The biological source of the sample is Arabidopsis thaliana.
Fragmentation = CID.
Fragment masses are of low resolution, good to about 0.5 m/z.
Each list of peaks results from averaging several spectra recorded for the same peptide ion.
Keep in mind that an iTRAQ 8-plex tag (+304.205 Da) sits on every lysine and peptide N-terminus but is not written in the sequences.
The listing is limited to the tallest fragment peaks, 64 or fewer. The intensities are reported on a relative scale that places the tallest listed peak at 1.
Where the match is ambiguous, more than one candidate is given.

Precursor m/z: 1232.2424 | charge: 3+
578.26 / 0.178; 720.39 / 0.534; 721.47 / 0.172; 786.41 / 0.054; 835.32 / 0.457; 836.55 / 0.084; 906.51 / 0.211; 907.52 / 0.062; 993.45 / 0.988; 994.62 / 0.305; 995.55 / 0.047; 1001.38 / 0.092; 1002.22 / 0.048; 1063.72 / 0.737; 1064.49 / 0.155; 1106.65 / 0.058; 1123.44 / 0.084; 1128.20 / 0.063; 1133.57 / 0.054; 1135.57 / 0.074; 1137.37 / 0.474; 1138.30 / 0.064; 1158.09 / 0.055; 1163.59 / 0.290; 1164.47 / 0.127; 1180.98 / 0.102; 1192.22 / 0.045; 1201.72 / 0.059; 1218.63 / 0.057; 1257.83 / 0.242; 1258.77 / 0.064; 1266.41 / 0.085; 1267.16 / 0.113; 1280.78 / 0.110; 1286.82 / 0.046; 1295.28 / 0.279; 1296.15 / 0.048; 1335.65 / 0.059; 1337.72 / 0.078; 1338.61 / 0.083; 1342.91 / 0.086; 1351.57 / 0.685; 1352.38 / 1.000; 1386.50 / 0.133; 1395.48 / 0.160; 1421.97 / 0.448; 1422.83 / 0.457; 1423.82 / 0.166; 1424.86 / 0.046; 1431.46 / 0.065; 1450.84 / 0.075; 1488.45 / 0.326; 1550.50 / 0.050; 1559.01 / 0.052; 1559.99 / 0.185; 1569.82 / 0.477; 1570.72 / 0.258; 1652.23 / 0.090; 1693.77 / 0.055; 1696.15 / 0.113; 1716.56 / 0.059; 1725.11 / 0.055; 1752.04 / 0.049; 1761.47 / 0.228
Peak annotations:
ion	m/z
y(6)	720.39
y(7) +D	835.32
y(8) +A	906.51
y(9) +S	993.45
y(10) +L	1106.65
y(11) +G	1163.59
y(13) +TA	1335.65
y(14) +D	1450.84
y(16) +GW	1693.77
y(20)^2	1063.72
y(21)^2 +F	1137.37
y(22)^2 +E	1201.72
y(24)^2 +TG	1280.78
b(3) +SGE	578.26
b(8)	1135.57
b(11) +TGE	1422.83
b(12) +F	1569.82
b(16)^2	1001.38
b(18)^2 +GW	1123.44
b(19)^2 +D	1180.98
b(21)^2 +TA	1266.41
b(22)^2 +G	1295.28
b(23)^2 +L	1351.57
b(24)^2 +S	1395.48
b(26)^2 +AD	1488.45
y(21)-18^2	1128.20
b(9)-18	1218.63
b(21)-18^2	1257.83
b(23)-18^2	1342.91
b(25)-18^2	1421.97
b(31)-18^2	1752.04
y(31)^2 or b(29)^2	1652.23
y(6) M+1	721.47
y(8) M+1	907.52
y(9) M+1	994.62
y(11) M+1	1164.47
b(11) M+1	1423.82
b(12) M+1	1570.72
Peptide: SGEPPSYLTGEFPGDYGWDTAGLSADPETFAR
Confidence: very likely, 90%
Mods: only the fixed ones; Chemical formula: C159[13C]7H236N39[15N]O56; Bonds covered: 14 of 31